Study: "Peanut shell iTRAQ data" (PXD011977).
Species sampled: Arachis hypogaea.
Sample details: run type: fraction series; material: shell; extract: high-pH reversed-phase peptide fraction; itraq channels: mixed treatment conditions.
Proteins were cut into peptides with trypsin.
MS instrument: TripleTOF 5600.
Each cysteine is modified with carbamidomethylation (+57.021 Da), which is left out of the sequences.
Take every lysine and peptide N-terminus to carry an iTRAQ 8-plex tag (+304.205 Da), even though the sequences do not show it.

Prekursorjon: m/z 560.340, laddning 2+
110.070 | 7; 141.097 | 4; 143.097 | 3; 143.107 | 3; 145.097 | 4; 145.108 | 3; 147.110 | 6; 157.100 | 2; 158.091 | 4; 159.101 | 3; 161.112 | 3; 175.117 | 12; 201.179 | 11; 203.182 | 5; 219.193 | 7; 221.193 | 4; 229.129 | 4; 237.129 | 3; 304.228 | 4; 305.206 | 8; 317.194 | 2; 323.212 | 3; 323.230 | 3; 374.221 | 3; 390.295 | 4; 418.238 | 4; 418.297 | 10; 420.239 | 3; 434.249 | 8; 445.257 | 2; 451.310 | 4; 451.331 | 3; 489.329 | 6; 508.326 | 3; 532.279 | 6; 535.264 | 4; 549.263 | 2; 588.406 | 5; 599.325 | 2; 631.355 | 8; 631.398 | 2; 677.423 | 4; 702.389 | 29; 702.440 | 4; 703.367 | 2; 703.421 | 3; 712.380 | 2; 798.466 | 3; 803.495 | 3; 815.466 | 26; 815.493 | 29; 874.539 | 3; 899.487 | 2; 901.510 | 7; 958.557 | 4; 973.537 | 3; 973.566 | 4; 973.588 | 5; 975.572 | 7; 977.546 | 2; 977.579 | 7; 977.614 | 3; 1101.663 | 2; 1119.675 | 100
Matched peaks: 175.117 = y1 +R | 317.194 = y3 +AA | 418.238 = y4 +T | 532.279 = y5 +N | 631.355 = y6 +V | 702.389 = y7 +A | 418.297 = b1 +I | 489.329 = b2 +A | 588.406 = b3 +V | 702.440 = b4 +N | 803.495 = b5 +T | 874.539 = b6 +A | 158.091 = y1-NH3 | 229.129 = y2-NH3 | 390.295 = a1 | 1119.675 = precursor
Shortlist:
#1 IAVNTAAR: 99%
PTMs: only the fixed ones
Chemical formula: C41[13C]7H86N15[15N]O14
Share of listed intensity explained: 46%
Cleavages seen: 7 of 7
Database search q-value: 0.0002
Order not fixed by the main ion series: none